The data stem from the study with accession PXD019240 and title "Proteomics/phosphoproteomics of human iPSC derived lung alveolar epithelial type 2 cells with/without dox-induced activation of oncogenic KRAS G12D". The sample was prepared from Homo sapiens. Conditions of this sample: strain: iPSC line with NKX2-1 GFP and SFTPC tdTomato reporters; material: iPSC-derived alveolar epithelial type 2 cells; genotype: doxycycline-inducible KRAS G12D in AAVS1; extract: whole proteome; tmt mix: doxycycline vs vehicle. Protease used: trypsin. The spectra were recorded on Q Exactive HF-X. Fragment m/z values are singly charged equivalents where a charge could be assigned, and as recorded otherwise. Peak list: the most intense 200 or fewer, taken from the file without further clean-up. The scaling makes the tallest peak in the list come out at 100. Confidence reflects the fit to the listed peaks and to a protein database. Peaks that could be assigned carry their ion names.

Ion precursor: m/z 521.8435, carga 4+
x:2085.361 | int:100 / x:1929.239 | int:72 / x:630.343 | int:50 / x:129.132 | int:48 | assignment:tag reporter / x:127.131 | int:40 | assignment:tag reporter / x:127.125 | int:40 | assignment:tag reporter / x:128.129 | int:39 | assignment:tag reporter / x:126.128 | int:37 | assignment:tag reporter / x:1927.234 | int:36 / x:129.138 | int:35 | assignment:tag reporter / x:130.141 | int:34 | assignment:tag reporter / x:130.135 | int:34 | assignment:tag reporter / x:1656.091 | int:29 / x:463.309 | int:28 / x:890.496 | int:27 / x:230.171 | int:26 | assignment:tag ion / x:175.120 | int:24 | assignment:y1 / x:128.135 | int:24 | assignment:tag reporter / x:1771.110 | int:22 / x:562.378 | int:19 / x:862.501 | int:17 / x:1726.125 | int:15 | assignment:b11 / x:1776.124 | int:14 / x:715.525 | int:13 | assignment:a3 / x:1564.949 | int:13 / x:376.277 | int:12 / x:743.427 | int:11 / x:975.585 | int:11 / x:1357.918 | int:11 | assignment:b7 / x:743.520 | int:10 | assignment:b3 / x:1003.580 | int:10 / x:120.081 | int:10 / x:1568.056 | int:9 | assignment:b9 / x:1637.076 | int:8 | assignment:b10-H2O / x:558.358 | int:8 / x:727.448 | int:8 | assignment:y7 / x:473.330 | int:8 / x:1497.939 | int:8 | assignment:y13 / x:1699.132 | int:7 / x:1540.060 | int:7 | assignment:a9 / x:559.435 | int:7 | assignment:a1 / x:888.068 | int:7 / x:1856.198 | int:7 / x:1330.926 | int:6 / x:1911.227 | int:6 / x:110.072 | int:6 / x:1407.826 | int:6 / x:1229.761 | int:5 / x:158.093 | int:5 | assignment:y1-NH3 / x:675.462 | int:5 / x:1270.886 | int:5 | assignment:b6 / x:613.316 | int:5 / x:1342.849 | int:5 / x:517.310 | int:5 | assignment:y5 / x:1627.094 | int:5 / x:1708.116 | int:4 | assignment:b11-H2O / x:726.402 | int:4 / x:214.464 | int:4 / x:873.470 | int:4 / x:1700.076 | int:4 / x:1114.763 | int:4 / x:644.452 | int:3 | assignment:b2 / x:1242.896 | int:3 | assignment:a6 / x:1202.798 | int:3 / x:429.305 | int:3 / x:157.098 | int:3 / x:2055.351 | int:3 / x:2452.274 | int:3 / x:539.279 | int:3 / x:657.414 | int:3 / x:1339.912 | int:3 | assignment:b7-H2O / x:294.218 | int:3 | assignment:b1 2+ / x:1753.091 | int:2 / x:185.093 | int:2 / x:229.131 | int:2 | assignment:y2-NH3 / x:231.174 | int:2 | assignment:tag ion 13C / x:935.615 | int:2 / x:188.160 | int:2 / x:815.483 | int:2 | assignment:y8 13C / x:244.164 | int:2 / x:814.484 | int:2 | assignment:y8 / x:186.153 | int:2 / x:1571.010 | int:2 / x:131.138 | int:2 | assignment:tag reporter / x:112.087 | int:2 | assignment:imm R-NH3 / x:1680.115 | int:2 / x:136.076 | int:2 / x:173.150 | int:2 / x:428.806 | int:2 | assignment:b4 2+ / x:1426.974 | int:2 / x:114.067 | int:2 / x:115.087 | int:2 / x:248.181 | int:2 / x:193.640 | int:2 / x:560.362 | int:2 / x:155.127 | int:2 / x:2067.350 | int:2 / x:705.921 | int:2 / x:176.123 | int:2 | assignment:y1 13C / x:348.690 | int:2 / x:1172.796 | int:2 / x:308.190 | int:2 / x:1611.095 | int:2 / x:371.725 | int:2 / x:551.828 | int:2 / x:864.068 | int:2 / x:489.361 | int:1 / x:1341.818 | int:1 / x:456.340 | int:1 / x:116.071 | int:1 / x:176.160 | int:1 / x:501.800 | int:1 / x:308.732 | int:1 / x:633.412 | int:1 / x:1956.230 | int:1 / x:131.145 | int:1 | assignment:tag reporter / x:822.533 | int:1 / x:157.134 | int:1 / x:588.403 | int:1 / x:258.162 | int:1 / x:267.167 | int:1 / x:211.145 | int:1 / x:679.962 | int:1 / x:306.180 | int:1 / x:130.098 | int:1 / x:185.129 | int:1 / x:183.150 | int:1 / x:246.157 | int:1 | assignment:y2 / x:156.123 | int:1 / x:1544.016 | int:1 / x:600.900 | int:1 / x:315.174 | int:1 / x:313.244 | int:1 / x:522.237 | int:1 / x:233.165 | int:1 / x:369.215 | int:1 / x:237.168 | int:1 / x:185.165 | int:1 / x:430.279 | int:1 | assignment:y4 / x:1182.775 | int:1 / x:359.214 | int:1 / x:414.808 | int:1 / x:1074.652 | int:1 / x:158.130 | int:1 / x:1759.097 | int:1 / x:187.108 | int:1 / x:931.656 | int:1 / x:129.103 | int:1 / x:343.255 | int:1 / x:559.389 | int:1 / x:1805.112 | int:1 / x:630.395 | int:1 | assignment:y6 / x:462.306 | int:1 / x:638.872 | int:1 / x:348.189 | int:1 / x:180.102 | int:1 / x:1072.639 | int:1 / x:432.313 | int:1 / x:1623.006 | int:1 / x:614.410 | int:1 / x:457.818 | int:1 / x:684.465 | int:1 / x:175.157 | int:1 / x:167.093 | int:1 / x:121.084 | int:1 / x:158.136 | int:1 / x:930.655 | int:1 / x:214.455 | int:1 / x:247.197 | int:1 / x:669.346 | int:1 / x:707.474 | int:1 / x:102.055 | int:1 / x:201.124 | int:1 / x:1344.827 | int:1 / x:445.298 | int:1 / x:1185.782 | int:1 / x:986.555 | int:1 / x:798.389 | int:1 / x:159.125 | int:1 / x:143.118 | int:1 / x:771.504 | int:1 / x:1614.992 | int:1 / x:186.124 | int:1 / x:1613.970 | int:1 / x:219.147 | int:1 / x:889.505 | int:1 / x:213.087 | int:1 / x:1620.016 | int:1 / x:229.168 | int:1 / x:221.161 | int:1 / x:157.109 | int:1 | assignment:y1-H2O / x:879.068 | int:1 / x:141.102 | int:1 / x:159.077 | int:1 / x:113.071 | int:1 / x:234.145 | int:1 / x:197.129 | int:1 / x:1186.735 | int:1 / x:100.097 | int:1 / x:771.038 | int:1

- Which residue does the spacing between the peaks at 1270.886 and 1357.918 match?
  Here the gap is 87.032, a match for serine (S) with its residue mass of 87.032.

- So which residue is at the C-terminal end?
  Arginine, symbol R.

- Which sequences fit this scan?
  [TMT6plex]-K[TMT6plex]GVLGK[TMT6plex]SPLSALAR
Certainty: almost certain

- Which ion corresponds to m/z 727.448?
  The identity of the m/z 727.448 peak is y7: the last 7 residues (PLSALAR), charge 1+.